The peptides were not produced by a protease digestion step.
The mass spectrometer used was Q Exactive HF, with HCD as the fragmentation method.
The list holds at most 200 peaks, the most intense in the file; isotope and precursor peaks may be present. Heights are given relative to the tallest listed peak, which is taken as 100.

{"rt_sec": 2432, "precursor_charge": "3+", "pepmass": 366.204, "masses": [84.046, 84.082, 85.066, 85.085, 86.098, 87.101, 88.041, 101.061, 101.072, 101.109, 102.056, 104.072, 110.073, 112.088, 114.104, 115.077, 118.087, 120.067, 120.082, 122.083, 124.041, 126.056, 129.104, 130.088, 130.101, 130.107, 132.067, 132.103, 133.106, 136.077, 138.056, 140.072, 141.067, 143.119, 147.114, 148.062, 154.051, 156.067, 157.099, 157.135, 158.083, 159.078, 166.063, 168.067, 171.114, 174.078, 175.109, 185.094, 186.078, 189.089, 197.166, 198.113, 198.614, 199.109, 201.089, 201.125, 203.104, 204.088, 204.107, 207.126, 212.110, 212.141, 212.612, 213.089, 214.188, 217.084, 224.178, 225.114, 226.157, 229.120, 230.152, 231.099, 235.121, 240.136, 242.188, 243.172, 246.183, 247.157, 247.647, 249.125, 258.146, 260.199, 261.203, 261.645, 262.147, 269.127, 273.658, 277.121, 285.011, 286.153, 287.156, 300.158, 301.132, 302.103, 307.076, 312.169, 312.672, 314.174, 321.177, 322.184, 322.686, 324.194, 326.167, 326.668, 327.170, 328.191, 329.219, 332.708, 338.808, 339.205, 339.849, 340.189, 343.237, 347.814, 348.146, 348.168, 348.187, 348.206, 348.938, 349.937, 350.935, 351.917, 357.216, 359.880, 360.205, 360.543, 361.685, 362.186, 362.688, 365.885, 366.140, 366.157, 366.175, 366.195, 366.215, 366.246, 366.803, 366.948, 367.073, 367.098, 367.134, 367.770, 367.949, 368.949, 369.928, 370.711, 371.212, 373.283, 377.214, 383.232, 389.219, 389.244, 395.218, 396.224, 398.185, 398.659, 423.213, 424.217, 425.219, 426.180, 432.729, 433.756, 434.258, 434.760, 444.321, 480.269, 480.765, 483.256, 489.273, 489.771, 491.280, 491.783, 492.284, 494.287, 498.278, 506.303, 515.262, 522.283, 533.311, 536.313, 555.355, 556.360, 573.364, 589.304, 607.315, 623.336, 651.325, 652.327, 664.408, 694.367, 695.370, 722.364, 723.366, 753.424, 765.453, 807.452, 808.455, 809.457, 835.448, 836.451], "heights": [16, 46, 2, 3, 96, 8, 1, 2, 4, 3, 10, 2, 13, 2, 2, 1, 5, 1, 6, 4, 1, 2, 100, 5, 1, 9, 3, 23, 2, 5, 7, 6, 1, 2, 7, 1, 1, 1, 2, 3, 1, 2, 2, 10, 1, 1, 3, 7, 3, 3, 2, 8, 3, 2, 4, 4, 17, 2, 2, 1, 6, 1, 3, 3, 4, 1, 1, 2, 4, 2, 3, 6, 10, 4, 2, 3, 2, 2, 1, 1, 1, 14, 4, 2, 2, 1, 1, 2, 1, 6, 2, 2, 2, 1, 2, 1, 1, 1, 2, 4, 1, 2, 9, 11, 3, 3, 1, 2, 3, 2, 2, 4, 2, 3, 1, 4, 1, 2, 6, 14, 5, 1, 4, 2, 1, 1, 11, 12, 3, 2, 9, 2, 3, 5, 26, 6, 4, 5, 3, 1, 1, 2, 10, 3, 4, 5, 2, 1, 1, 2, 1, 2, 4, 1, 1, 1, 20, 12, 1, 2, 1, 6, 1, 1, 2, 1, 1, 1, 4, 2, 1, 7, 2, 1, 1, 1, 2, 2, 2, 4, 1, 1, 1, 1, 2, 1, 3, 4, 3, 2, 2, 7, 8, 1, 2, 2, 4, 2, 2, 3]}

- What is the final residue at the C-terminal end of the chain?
  L/I = leucine or isoleucine.

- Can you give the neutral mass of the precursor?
  From (m/z − 1.00728) × 3 we get 1095.590 Da.

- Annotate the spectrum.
  imm. E-H2O at 84.046, imm. K-NH3 at 84.082, imm. K-NH3 iso1 at 85.085, imm. L/I at 86.098, imm. L/I iso1 at 87.101, imm. K at 101.109, imm. E at 102.056, imm. F at 120.082, y1 at 132.103, y1 iso1 at 133.106, a2 at 203.104, a2 iso1 at 204.107, b2-H2O at 213.089, b2 at 231.099, y2-H2O at 242.188, y2-NH3 at 243.172, y2 at 260.199, y2 iso1 at 261.203, y5-NH3^2 at 324.194, y5^2 at 332.708, prec-H2O^3 at 360.205, prec-H2O^3 iso1 at 360.543, y6^2 at 383.232, y3 at 389.244, y7^2 at 433.756, y7^2 iso1 at 434.258, y7^2 iso2 at 434.760, b8^2 at 483.256, y8-H2O^2 at 489.273, y8-H2O^2 iso1 at 489.771, y8^2 at 498.278, internal-KFEK at 533.311, y4 at 536.313, y5 at 664.408, y6 at 765.453

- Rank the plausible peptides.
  {"TETTKFEKL": "99%"}
Likely interfering peptide: REHVEAIKI/3 at m/z 365.55, with b2 at 286.153, y3 at 373.283, b3 at 423.213, y4 at 444.321, b4 at 522.283, y5 at 573.364, b5 at 651.325, b6 at 722.364, b7 at 835.448